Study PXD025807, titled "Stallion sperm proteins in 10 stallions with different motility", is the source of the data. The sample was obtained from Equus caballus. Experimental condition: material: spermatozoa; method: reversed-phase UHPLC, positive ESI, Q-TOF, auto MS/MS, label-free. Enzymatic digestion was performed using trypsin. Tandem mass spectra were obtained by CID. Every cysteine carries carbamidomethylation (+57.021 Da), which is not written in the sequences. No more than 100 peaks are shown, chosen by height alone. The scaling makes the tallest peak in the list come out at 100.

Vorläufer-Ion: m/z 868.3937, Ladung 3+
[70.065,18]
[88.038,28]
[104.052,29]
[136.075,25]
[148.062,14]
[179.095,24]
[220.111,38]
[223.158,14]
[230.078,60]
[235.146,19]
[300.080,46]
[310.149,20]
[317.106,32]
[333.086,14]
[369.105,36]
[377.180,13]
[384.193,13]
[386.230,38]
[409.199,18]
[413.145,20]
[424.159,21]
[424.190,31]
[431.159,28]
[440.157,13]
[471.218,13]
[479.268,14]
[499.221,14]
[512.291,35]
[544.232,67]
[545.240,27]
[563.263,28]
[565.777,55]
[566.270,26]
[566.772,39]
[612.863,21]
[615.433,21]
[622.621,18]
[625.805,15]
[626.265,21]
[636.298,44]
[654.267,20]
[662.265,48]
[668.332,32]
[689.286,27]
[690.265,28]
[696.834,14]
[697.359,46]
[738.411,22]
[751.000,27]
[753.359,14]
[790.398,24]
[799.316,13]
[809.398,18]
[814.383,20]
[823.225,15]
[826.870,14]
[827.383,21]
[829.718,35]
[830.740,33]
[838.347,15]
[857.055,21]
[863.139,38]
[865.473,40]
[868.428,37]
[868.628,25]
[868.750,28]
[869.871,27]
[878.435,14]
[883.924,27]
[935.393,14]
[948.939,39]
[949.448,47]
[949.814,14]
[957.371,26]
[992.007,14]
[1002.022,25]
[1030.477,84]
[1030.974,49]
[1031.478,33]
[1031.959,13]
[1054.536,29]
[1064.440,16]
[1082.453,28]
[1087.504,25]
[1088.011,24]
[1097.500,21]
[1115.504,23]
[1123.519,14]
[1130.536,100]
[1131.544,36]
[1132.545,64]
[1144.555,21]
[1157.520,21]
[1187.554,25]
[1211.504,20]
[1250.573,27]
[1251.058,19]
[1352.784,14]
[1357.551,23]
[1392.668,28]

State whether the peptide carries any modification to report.
None to report.

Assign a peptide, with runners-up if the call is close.
DNSNLYMIMEYVPGGEMFSHLR (prob. 0.99)

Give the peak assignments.
1130.536 = y10 | 1030.477 = y17^2 | 544.232 = b5 | 230.078 = b2 | 565.777 = y10^2 | 1030.974 = y17^2+i | 949.448 = y16^2+i | 300.080 = b3-NH3 | 948.939 = y16^2 | 1131.544 = y10+i | 512.291 = y4 | 1031.478 = y17^2+2i | 317.106 = b3 | 104.052 = Imm-M | 690.265 = b6-NH3 | 88.038 = a1 | 1392.668 = y12 | 431.159 = b4 | 1082.453 = b9 | 689.286 = b6-H2O | 1187.554 = y20^2 | 136.075 = Imm-Y | 790.398 = y6 | 1357.551 = b11-NH3 | 413.145 = b4-H2O | 1211.504 = b10 | 70.065 = Imm-P | 1064.440 = b9-H2O | 838.347 = b7 | 826.870 = y14^2 | 696.834 = y12^2

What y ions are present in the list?
y4, y6, y10, y12, y14, y16, y17 and y20.

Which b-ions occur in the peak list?
b2, b3, b4, b5, b7, b9 and b10.

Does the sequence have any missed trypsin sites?
Count: 0.

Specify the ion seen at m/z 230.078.
The ion b2 gives the peak at m/z 230.078; it corresponds to the first 2 residues (DN), charge 1+.